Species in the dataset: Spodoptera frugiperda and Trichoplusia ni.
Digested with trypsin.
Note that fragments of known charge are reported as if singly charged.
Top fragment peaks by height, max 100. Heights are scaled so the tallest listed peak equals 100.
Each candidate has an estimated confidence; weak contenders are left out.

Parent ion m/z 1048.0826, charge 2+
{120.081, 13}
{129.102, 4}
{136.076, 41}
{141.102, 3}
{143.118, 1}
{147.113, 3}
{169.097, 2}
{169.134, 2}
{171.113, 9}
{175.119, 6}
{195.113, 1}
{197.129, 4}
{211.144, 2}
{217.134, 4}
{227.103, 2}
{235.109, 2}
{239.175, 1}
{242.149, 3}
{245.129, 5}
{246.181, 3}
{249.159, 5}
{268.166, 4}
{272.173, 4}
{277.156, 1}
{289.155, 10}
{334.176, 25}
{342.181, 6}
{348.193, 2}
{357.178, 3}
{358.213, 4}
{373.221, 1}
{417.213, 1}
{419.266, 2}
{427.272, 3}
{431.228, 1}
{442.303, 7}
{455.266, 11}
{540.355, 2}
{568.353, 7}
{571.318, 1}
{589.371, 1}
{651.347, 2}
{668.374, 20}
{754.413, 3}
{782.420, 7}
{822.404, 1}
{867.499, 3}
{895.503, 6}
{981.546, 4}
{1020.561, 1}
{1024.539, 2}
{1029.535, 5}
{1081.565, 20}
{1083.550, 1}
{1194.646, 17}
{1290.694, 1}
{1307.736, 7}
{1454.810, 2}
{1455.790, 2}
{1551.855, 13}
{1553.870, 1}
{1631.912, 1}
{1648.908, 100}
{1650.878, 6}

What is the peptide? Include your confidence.
VAYLPPFLLGEINPPTTPR
Posterior probability: 99%

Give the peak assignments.
120.08	imm. F
136.08	imm. Y
143.12	a2
171.11	b2
175.12	y1
195.11	int. PP
211.14	int. LP
217.13	int. PF-CO
235.11	int. AY
245.13	int. PF
249.16	int. YL-CO
272.17	y2
277.16	int. YL
334.18	b3
342.18	int. PPF
348.19	int. AYL
357.18	int. EIN
358.21	int. PFL
373.22	y3
455.27	int. LPPF
568.35	int. PPFLL
571.32	y5
651.35	y6-NH3
668.37	y6
782.42	y7
895.50	y8
1024.54	y9
1081.57	y10
1194.65	y11
1290.69	y12-NH3
1307.74	y12
1454.81	y13
1455.79	y13 M+1
1551.86	y14
1648.91	y15

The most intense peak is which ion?
It is y15 at m/z 1648.908: the last 15 residues (PPFLLGEINPPTTPR), charge 1+.

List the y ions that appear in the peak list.
y1, y2, y3, y5, y6, y7, y8, y9, y10, y11, y12, y13, y14 and y15.